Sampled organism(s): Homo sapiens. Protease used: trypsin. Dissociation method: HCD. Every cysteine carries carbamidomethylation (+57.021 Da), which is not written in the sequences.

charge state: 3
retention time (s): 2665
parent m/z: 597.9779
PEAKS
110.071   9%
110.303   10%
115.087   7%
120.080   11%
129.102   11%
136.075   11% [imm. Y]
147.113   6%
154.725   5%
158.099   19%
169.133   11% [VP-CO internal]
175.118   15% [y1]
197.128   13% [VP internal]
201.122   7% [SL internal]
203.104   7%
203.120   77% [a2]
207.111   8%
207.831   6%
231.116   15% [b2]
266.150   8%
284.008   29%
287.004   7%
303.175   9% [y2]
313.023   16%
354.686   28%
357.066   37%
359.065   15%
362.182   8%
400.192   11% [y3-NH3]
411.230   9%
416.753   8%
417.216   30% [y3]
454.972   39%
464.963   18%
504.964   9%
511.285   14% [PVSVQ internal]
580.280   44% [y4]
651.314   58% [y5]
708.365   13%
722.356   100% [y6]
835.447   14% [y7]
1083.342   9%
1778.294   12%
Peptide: MVPVSVQQSLAAYNQR with an M+1 precursor
How sure: 90%
Runners-up: none in contention
Mods: none | Molecular formula: C77H127N23O24S | Monoisotopic mass: 1789.9145 Da | Explained intensity: 54% | Bonds covered: 8 of 15 | Protein match: Programmed cell death 6-interacting protein (PDCD6IP, Q8WUM4) | Position in protein: 358-373 | Protein's organism: Homo sapiens